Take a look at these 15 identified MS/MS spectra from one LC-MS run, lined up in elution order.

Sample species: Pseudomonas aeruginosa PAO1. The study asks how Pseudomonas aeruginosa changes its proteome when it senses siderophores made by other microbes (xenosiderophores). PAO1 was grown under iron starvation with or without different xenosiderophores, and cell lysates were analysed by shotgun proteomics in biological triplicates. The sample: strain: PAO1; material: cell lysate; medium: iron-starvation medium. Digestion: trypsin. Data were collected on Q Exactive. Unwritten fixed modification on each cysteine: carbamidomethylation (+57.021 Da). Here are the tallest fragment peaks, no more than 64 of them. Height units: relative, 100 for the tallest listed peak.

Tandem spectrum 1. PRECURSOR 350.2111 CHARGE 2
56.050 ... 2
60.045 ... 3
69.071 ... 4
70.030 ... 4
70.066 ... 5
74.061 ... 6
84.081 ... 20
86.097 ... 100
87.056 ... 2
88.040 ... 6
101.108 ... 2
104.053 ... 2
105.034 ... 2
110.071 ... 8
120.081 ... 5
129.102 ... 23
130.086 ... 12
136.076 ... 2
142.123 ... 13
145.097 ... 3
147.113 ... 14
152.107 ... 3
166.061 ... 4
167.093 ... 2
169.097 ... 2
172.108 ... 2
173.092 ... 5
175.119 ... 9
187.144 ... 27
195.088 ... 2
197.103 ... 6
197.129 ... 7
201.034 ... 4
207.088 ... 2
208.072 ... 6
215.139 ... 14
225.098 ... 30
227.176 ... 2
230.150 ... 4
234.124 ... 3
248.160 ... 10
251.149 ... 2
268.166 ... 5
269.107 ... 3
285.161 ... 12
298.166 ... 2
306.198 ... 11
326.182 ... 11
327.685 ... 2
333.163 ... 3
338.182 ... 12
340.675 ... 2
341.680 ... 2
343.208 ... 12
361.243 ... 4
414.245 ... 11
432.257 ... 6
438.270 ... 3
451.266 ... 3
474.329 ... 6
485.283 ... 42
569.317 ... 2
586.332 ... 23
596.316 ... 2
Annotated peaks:
  175.119 y1 +R
  343.208 y3 +PA
  414.245 y4 +A
  485.283 y5 +A
  586.332 y6 +T
  215.139 b2 +IT
  326.182 y3-NH3
  197.129 b2-H2O
  268.166 b3-H2O
  187.144 a2
  145.097 int. TA-CO
  169.097 int. AP
  173.092 int. TA
  70.066 imm. P
  74.061 imm. T
  86.097 imm. L/I
Sequences that fit:
#1 ITAAPAR, probability 99%
Mods: none | Mass error: +0.2 ppm | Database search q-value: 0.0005 | Species: Pseudomonas aeruginosa | Observed mass: 698.408 Da

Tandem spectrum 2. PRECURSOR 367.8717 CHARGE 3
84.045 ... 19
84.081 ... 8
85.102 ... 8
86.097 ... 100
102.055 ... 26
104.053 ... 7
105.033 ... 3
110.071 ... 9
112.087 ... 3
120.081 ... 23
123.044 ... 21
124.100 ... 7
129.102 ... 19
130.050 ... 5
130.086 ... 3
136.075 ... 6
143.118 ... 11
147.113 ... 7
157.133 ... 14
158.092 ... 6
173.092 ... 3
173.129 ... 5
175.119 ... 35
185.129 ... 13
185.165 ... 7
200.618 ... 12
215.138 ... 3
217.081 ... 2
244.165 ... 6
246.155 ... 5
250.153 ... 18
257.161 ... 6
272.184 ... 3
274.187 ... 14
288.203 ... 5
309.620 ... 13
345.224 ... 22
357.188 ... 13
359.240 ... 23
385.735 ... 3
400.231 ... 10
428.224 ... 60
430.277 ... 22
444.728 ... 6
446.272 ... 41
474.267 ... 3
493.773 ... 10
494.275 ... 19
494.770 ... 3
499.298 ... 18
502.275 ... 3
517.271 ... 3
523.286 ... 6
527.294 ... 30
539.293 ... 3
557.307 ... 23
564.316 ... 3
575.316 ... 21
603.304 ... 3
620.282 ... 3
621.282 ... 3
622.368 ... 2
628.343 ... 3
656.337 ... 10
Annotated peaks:
  175.119 y1 +R
  274.187 y2 +V
  345.224 y3 +A
  446.272 y4 +T
  575.316 y5 +E
  357.188 b3 +ARE
  428.224 b4 +A
  527.294 b5 +V
  656.337 b6 +E
  158.092 y1-NH3
  257.161 y2-NH3
  557.307 y5-H2O
  400.231 a4
  499.298 a5
  628.343 a6
  84.045 imm. E-H2O
  102.055 imm. E
  112.087 imm. R-NH3
Sequences that fit:
#1 AREAVETAVR, probability 99%
Mods: none | Mass error: -0.5 ppm | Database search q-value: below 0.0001 | Species: Pseudomonas aeruginosa | Observed mass: 1100.593 Da

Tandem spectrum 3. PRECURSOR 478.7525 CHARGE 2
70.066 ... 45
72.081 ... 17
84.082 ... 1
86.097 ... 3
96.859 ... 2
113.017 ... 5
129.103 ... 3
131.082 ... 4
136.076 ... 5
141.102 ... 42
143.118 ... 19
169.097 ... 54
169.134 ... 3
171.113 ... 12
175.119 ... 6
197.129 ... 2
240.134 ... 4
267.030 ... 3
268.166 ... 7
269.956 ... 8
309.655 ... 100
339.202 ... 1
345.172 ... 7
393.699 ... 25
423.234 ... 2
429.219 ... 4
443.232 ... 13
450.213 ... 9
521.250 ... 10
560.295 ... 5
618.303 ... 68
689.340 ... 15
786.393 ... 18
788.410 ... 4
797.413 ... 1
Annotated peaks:
  175.119 y1 +R
  423.234 y3 +FT
  560.295 y4 +H
  689.340 y5 +E
  345.172 y5++
  788.410 y6 +V
  443.232 y7++ +P
  169.097 b2 +AP
  268.166 b3 +V
  141.102 a2
  169.134 int. PV-CO
  197.129 int. PV
  70.066 imm. P
  72.081 imm. V
Sequences that fit:
#1 APVEHFTR, probability 99%
Mods: none | Mass error: +3.0 ppm | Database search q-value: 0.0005 | Species: Pseudomonas aeruginosa | Observed mass: 955.490 Da

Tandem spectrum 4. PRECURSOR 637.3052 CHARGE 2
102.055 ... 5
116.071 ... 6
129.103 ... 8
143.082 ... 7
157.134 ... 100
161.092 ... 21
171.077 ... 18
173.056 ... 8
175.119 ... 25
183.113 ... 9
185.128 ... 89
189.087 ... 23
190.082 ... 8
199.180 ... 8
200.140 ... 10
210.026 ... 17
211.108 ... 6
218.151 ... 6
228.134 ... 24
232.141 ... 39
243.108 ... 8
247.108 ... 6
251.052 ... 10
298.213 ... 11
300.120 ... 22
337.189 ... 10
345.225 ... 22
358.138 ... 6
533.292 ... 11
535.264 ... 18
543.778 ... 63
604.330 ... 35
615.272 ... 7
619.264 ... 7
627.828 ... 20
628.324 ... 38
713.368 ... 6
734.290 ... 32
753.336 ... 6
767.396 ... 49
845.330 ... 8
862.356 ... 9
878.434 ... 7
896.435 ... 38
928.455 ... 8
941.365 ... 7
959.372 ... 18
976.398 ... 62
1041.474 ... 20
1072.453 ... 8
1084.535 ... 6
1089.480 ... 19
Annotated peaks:
  190.082 y2 +NG
  862.356 y8
  976.398 y9 +N
  1089.480 y10 +L
  185.128 b2 +AL
  298.213 b3 +L
  1084.535 b10
  173.056 y2-NH3
  845.330 y8-NH3
  959.372 y9-NH3
  1072.453 y10-NH3
  767.396 b7-NH3
  896.435 b8-NH3
  157.134 a2
  200.140 int. LN-CO
  228.134 int. LN
  102.055 imm. E
Sequences that fit:
#1 ALLNEDKENGNG, probability 90%
Mods: none | Mass error: +1.0 ppm | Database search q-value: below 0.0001 | Species: Pseudomonas aeruginosa | Observed mass: 1272.596 Da

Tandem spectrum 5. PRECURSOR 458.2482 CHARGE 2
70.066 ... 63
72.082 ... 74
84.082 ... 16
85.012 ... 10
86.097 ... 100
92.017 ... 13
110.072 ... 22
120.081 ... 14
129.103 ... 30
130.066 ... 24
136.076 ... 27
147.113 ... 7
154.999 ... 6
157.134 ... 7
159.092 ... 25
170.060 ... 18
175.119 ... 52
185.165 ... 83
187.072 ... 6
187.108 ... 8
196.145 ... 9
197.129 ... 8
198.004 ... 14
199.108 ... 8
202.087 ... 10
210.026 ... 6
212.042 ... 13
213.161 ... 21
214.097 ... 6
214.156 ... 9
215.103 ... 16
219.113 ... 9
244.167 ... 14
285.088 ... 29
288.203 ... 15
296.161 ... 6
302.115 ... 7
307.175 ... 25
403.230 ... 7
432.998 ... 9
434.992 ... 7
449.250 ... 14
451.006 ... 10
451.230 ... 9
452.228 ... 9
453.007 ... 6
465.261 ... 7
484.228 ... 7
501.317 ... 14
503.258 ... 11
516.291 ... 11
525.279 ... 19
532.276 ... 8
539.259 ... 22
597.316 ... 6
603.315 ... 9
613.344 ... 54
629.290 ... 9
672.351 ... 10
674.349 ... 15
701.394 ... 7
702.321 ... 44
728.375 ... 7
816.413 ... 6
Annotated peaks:
  175.119 y1 +R
  403.230 y3 +LD
  532.276 y4 +E
  603.315 y5 +A
  674.349 y6 +A
  296.161 b3-NH3
  214.156 a2
  449.250 p-H2O++
  86.097 imm. L/I
Sequences that fit:
#1 QLAAELDR, probability 85%
#2 VDAEGVGLR, probability 10%
More than one peptide fits the precursor and some of the fragments.
Mods: none | Mass error: -0.3 ppm | Observed mass: 914.482 Da

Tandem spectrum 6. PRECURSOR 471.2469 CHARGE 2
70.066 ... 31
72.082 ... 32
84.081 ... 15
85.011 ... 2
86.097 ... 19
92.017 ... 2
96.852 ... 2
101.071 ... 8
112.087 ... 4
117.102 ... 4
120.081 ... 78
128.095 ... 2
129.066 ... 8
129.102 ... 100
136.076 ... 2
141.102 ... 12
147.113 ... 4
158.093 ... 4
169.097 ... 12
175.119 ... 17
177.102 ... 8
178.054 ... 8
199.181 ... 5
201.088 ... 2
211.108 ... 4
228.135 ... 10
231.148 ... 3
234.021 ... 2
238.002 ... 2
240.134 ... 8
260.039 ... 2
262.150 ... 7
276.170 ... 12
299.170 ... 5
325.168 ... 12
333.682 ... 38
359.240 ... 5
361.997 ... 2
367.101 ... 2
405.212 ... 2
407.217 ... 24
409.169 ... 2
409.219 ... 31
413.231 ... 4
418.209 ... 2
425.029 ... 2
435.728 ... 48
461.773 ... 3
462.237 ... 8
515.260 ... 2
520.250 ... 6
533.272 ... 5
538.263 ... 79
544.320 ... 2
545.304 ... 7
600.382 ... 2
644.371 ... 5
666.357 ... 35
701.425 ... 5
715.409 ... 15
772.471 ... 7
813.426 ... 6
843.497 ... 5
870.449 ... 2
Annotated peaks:
  175.119 y1 +R
  262.150 y2 +S
  409.219 y3 +F
  538.263 y4 +E
  666.357 y5 +K
  333.682 y5++
  813.426 y6 +F
  407.217 y6++
  870.449 y7 +G
  435.728 y7++
  129.066 b2 +AG
  533.272 b5 +FKE
  158.093 y1-NH3
  520.250 y4-H2O
  325.168 y5-NH3++
  515.260 b5-H2O
  101.071 a2
  462.237 p-H2O++
  276.170 int. FK
  405.212 int. FKE
  84.081 imm. K-NH3
  112.087 imm. R-NH3
  120.081 imm. F
Sequences that fit:
#1 AGFKEFSR, probability 99%
Mods: none | Mass error: +2.7 ppm | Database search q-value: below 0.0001 | Species: Pseudomonas aeruginosa | Observed mass: 940.479 Da
Apparently also in the isolation window: VQAVADALR (2+), giving b2 228.135, b3 299.170, y3 359.240, y5 545.304, y6 644.371, y7 715.409

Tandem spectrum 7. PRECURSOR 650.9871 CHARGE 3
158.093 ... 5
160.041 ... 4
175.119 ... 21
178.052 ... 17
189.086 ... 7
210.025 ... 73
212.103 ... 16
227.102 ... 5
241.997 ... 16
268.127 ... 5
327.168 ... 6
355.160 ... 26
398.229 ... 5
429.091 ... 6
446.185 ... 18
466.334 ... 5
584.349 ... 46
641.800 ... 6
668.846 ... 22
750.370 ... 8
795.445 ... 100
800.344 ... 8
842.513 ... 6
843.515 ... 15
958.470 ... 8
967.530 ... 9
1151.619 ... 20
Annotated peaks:
  175.119 y1 +R
  584.349 y5
  795.445 y7 +PN
  398.229 y7++
  967.530 y9 +TA
  1151.619 y11 +PS
  446.185 b4
  800.344 b7 +PEQ
  158.093 y1-NH3
  189.086 a2
  212.103 int. PN
  227.102 int. PE
  327.168 int. QTP
  355.160 int. PEQ
Sequences that fit:
#1 SEQTPEQPSTAPNPALQR, probability 90%
Mods: none | Mass error: -2.5 ppm | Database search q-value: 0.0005 | Species: Pseudomonas aeruginosa | Observed mass: 1949.939 Da

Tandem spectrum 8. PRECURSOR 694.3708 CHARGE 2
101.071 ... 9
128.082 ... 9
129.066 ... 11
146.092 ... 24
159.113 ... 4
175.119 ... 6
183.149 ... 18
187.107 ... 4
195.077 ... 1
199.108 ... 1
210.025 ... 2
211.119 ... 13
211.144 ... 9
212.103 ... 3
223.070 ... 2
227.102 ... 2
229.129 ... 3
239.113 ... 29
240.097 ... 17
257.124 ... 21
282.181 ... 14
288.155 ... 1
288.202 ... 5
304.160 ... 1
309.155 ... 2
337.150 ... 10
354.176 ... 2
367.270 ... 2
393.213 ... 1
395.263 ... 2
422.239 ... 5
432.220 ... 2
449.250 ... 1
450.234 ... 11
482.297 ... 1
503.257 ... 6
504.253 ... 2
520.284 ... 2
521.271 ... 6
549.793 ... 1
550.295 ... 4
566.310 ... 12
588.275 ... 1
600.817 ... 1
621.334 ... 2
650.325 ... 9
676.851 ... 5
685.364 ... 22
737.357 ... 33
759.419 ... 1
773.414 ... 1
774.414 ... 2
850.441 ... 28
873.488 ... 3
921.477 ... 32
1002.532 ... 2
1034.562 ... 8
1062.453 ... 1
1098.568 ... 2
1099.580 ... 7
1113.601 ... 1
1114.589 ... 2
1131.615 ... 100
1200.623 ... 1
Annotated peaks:
  175.119 y1 +R
  304.160 y2 +E
  432.220 y3 +Q
  503.257 y4 +A
  650.325 y5 +F
  737.357 y6 +S
  850.441 y7 +L
  921.477 y8 +A
  1034.562 y9 +L
  1131.615 y10 +P
  566.310 y10++
  257.124 b2 +QQ
  354.176 b3 +P
  1113.601 y10-H2O
  1114.589 y10-NH3
  621.334 y11-H2O++
  239.113 b2-H2O
  240.097 b2-NH3
  337.150 b3-NH3
  449.250 b4-H2O
  450.234 b4-NH3
  520.284 b5-H2O
  521.271 b5-NH3
  101.071 a1
  229.129 a2
  685.364 p-H2O++
  183.149 int. PL-CO
  211.144 int. PL
  282.181 int. PLA
  395.263 int. PLAL
  482.297 int. PLALS
Sequences that fit:
#1 QQPLALSFAQER, probability 99%
Mods: none | Mass error: +1.1 ppm | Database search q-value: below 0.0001 | Species: Pseudomonas aeruginosa | Observed mass: 1386.727 Da

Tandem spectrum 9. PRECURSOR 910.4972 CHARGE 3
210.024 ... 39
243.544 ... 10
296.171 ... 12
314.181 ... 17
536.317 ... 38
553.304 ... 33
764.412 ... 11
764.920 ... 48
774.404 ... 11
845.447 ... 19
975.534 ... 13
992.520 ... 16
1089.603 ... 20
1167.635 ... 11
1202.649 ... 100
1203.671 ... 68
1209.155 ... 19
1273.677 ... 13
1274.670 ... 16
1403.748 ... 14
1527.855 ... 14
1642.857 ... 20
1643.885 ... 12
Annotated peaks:
  774.404 y7
  845.447 y8 +A
  992.520 y9 +F
  1202.649 y11 +PI
  1273.677 y12 +A
  314.181 b3 +KNA
  553.304 b6 +PAA
  1527.855 b17
  764.412 b17++
  296.171 b3-H2O
  536.317 int. PAAPAK
  1274.670 y12 13C
Sequences that fit:
#1 KNAPAAPAKPAAPAAEAPIFAAGDRVEK, probability 90%
Mods: none | Mass error: +1.4 ppm | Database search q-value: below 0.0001 | Species: Pseudomonas aeruginosa | Observed mass: 2728.470 Da

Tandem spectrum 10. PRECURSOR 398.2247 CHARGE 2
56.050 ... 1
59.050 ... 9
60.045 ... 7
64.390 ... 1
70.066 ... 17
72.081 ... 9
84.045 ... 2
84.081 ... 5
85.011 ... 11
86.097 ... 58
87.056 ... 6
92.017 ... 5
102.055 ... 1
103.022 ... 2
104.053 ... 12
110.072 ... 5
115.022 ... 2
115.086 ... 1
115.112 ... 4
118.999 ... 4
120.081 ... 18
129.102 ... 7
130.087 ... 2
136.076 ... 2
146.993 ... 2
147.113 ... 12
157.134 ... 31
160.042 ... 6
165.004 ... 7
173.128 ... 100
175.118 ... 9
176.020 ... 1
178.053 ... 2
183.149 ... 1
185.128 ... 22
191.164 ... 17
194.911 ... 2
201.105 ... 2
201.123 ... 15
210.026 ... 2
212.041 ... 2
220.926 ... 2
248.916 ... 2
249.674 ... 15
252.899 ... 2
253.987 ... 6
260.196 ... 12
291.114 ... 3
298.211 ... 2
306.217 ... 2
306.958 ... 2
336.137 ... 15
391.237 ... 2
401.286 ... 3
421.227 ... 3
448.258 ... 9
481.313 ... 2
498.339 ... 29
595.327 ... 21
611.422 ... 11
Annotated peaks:
  147.113 y1 +K
  260.196 y2 +I
  391.237 y3 +M
  448.258 y4 +G
  595.327 y5 +F
  201.123 b2 +SL
  129.102 y1-H2O
  130.087 y1-NH3
  60.045 a1
  173.128 a2
  336.137 int. FGM
  84.081 imm. K-NH3
  86.097 imm. L/I
  104.053 imm. M
  120.081 imm. F
Sequences that fit:
#1 SLFGMIK, probability 99%
Mods: none | Mass error: -1.5 ppm | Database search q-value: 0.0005 | Species: Pseudomonas aeruginosa | Observed mass: 794.435 Da

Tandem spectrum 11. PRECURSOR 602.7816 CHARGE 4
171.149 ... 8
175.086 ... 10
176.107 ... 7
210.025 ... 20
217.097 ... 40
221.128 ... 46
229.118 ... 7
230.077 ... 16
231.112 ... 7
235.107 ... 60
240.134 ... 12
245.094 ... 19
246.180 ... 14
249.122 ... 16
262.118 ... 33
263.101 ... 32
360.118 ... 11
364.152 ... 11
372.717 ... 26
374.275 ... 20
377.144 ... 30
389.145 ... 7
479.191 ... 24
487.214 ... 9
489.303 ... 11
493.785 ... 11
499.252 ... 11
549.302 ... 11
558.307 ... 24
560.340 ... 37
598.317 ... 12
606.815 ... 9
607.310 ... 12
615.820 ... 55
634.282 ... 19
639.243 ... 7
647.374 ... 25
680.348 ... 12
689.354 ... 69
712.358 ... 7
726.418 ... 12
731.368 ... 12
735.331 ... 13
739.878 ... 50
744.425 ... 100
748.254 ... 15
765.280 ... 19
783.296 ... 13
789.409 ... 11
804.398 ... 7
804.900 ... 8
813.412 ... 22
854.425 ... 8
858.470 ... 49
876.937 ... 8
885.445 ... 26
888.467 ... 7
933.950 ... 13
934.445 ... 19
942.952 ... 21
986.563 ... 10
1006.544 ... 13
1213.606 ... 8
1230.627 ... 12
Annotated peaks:
  246.180 y2 +VK
  374.275 y3 +K
  489.303 y4 +D
  560.340 y5 +A
  647.374 y6 +S
  744.425 y7 +P
  372.717 y7++
  858.470 y8 +N
  986.563 y9 +K
  493.785 y9++
  558.307 y10++ +E
  1230.627 y11 +D
  615.820 y11++
  689.354 y12++ +F
  739.878 y13++ +T
  813.412 y14++ +F
  885.445 y16++ +GS
  942.952 y17++ +D
  262.118 b2 +FN
  377.144 b3 +D
  639.243 b5 +FD
  783.296 b7 +GS
  726.418 y7-H2O
  549.302 y10-H2O++
  1213.606 y11-NH3
  606.815 y11-H2O++
  607.310 y11-NH3++
  680.348 y12-H2O++
  731.368 y13-NH3++
  804.900 y14-NH3++
  933.950 y17-H2O++
  934.445 y17-NH3++
  245.094 b2-NH3
  360.118 b3-NH3
  765.280 b7-H2O
  217.097 int. SF-H2O
  221.128 int. FT-CO
  230.077 int. ND
  231.112 int. FT-H2O
  235.107 int. SF
  249.122 int. FT
  263.101 int. DF
  364.152 int. TFD
  487.214 int. DEKN
  499.252 int. PSADK
  598.317 int. PSADKV
Sequences that fit:
#1 FNDFDGSFTFDEKNPSADKVK, probability 99%
Mods: none | Mass error: +0.2 ppm | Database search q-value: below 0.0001 | Species: Pseudomonas aeruginosa | Observed mass: 2407.097 Da

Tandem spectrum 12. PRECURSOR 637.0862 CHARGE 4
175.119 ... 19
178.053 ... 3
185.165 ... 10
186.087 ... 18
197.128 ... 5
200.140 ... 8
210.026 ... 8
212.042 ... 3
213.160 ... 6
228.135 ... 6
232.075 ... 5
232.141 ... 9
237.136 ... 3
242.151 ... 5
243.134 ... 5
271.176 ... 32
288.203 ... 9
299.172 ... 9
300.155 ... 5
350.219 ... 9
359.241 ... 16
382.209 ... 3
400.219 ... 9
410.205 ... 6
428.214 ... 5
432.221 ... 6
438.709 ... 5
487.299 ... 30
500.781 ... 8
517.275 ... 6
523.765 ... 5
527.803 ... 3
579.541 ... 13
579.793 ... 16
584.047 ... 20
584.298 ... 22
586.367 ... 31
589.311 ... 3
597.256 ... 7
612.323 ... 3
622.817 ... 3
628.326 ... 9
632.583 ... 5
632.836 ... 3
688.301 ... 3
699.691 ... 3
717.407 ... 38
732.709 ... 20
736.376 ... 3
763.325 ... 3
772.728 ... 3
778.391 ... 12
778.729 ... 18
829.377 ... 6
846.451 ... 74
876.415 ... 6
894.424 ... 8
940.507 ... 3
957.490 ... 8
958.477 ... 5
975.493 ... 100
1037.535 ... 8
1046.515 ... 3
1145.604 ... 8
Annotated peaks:
  175.119 y1 +R
  232.141 y2 +G
  432.221 y4 +AE
  500.781 y9++
  622.817 y11++ +DE
  732.709 y20+++
  778.391 y21+++ +H
  584.047 y21++++
  213.160 b2 +VL
  350.219 b3 +H
  975.493 y18-NH3++
  185.165 a2
  632.583 p-H2O++++
  584.298 y21++++ 13C
  632.836 p-H2O++++ 13C
  778.729 y21+++ 13C
Sequences that fit:
#1 VLHTQGRPLSPDDEVRVVDAEGR, probability 90%
Mods: none | Mass error: +4.4 ppm | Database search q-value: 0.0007 | Species: Pseudomonas aeruginosa | Observed mass: 2544.316 Da

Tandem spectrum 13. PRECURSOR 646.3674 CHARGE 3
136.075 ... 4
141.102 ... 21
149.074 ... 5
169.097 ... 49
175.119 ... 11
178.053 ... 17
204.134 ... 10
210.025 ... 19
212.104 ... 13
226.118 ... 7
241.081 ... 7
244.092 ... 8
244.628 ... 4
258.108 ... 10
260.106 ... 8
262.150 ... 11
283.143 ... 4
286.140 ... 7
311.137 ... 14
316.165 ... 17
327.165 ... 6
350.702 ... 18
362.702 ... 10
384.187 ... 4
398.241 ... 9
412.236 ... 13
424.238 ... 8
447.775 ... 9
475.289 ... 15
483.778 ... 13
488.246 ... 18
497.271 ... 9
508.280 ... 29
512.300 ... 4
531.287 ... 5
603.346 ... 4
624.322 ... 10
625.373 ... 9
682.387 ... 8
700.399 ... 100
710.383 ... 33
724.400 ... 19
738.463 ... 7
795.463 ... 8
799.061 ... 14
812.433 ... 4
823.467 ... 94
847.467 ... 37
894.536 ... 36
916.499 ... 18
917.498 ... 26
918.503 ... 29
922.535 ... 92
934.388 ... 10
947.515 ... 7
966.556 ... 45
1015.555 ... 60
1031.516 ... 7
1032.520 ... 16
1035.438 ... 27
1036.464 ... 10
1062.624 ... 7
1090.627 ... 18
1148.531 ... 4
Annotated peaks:
  204.134 y2 +GK
  475.289 y5 +TGI
  603.346 y6 +Q
  700.399 y7 +P
  350.702 y7++
  847.467 y8 +F
  424.238 y8++
  918.503 y9 +A
  1015.555 y10 +P
  508.280 y10++
  710.383 b6
  823.467 b7 +L
  412.236 b7++
  922.535 b8 +V
  1090.627 b10 +PA
  682.387 y7-H2O
  226.118 b4-NH3++
  894.536 a8
  1062.624 a10
  141.102 int. PA-CO
  169.097 int. PA
  316.165 int. PAF
  327.165 int. PQT
  384.187 int. PQTG
  497.271 int. PQTGI
  724.400 int. PDRIEL
Sequences that fit:
#1 VPDRIELVPAFPQTGIGK, probability 99%
Mods: none | Mass error: +1.1 ppm | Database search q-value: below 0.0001 | Species: Pseudomonas aeruginosa | Observed mass: 1936.080 Da

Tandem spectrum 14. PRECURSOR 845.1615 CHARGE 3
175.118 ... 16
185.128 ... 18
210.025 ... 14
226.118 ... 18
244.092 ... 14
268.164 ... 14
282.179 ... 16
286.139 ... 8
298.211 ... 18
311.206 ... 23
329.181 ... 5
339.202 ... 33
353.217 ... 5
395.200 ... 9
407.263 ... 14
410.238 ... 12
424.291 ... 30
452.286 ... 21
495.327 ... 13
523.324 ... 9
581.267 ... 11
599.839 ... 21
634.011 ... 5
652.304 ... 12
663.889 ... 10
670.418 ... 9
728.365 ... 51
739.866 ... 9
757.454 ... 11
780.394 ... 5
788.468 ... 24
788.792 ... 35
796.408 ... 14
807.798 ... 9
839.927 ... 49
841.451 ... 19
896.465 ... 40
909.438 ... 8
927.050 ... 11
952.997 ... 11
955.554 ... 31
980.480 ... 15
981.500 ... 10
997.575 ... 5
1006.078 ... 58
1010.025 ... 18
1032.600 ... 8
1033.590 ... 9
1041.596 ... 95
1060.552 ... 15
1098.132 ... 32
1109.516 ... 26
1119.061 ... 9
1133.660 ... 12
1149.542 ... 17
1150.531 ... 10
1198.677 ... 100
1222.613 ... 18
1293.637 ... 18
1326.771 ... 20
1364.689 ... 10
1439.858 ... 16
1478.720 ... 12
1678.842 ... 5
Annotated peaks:
  175.118 y1 +R
  670.418 y6
  757.454 y7 +S
  1198.677 y11
  599.839 y11++
  1326.771 y12 +K
  663.889 y12++
  1439.858 y13 +L
  927.050 y17++
  955.554 y18++ +G
  1006.078 y19++ +T
  1041.596 y20++ +A
  1098.132 y21++ +L
  1133.660 y22++ +A
  268.164 b3 +LGP
  339.202 b4 +A
  452.286 b5 +L
  523.324 b6 +A
  997.575 y9-NH3
  1032.600 y20-H2O++
  311.206 a4
  424.291 a5
  495.327 a6
  185.128 int. AL
  226.118 int. GPA
  282.179 int. PAL
  353.217 int. PALA
Sequences that fit:
#1 LGPALATGNSVILKPSEKSPLTAIR, probability 99%
Mods: none | Mass error: -0.5 ppm | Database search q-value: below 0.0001 | Species: Pseudomonas aeruginosa | Observed mass: 2532.463 Da
Apparently also in the isolation window: VADQTNLLSLNAAIEAEKAGEYGR (3+), giving b3 286.139, y3 395.200, y5 581.267, y6 652.304, y7 780.394, y8 909.438, y9 980.480, y10 1109.516, y12 1293.637, y14 1478.720, y16 1678.842

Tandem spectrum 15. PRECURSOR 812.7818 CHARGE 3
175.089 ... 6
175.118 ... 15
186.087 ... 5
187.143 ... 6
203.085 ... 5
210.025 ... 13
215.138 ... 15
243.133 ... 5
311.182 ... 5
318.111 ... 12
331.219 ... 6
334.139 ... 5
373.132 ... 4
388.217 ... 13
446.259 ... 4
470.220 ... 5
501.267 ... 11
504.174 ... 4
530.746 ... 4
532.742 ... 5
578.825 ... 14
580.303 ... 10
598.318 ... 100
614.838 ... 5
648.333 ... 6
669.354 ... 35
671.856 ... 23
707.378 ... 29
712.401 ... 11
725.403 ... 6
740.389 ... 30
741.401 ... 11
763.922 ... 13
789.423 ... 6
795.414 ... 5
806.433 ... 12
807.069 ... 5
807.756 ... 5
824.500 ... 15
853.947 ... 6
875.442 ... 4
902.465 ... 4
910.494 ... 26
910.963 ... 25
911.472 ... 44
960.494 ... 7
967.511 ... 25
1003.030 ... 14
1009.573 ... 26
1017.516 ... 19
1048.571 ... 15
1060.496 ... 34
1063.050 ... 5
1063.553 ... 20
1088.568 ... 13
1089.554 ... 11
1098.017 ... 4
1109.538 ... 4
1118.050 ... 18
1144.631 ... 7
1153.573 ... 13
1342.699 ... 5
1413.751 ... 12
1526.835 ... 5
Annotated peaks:
  501.267 y5
  598.318 y6 +P
  669.354 y7 +A
  740.389 y8 +A
  910.494 y10 +VA
  824.500 b8
  1009.573 b10 +GQ
  578.825 b11++ +F
  1342.699 b13 +AD
  671.856 b13++
  1413.751 b14 +A
  707.378 b14++
  1526.835 b15 +L
  763.922 b15++
  580.303 y6-H2O
  186.087 int. GQ
  334.139 int. FAD
Sequences that fit:
#1 RLLVEGGVGQFADALVAAAPPGAEK, probability 90%
Mods: none | Mass error: +2.6 ppm | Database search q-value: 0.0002 | Species: Pseudomonas aeruginosa | Observed mass: 2435.324 Da